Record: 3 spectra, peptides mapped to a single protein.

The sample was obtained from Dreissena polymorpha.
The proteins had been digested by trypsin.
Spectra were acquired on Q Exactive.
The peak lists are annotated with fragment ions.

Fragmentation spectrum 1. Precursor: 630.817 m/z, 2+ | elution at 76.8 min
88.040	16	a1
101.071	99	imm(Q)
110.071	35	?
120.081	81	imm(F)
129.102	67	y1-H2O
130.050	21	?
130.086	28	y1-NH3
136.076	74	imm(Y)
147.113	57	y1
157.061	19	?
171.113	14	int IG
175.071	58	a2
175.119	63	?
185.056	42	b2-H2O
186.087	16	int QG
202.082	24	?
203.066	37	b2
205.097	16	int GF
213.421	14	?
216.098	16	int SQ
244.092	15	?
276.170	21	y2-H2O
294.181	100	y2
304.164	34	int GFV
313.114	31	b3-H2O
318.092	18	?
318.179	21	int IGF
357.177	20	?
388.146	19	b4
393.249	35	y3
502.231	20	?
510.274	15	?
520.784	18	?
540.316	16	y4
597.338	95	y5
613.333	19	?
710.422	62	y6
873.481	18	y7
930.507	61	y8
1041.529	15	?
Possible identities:
* DSQGYIGFVFK	0.99

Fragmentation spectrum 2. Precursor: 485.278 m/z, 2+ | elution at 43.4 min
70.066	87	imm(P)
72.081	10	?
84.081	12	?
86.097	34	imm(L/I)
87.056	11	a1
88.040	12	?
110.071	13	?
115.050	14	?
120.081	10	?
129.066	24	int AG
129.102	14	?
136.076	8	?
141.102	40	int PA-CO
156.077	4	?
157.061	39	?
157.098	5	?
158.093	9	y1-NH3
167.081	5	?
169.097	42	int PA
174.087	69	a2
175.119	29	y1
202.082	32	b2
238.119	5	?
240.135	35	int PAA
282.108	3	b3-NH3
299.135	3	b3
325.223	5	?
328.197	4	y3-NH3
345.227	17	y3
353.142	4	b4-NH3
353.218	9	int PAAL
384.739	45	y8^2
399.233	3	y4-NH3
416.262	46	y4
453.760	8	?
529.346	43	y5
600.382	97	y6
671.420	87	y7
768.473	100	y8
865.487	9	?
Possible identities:
* NSPAALAGLR	0.99

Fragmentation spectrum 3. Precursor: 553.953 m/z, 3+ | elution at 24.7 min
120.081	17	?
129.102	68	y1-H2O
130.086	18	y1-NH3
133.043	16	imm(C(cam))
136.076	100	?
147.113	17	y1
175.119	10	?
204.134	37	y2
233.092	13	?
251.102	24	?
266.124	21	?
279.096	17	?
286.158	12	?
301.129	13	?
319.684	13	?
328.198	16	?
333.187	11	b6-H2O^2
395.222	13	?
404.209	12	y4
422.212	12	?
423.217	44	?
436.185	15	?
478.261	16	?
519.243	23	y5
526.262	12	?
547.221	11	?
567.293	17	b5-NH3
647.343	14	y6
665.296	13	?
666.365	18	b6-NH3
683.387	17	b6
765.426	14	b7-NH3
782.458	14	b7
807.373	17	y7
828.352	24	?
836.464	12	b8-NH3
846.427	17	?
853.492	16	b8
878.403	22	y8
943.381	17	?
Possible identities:
* QGLREVVAC[Carbamidomethyl]KDAEGK	0.99

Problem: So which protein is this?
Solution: PDZ domain-containing protein (DPMN_083918, A0A9D3Y9V6).

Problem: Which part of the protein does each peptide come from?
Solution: QGLREVVACKDAEGK (110-124), NSPAALAGLR (144-153), DSQGYIGFVFK (204-214).

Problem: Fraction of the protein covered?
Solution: Coverage: 36 of 298 residues, 12%.